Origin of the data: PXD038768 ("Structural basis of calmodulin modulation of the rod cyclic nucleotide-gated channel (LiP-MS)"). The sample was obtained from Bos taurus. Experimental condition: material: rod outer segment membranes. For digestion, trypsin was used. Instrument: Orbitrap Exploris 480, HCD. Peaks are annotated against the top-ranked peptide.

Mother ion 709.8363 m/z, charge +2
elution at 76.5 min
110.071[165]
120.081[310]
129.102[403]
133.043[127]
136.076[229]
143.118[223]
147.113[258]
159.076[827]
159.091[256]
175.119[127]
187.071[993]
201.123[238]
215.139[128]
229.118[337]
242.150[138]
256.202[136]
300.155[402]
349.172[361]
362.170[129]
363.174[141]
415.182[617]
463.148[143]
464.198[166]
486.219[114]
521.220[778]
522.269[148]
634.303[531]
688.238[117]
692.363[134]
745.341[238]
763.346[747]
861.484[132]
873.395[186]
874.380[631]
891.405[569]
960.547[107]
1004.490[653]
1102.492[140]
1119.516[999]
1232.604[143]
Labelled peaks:
m/z 147.113: y1
m/z 349.172: y3
m/z 464.198: y4
m/z 521.220: y5
m/z 634.303: y6
m/z 763.346: y7
m/z 891.405: y8
m/z 1004.490: y9
m/z 1119.516: y10
m/z 1232.604: y11
m/z 187.071: b2
m/z 300.155: b3
m/z 415.182: b4
m/z 129.102: y1-H2O
m/z 745.341: y7-H2O
m/z 873.395: y8-H2O
m/z 874.380: y8-NH3
m/z 1102.492: y10-NH3
m/z 159.076: a2
m/z 201.123: int. LD-CO
m/z 229.118: int. LD
m/z 242.150: int. LQ
m/z 486.219: int. DLQE
Match: DALDLQELGDSDK
Confidence in the match: high, 99%
Mods: none
Elemental formula: C58H95N15O26
Matched intensity: 79%
Bonds covered: 10 of 12
Protein match: Neural cell adhesion molecule L1 (L1CAM, A0A3Q1MLS9)
Measured neutral mass: 1417.658 Da
Residues whose order the peaks leave open: D1-A2, S11-D12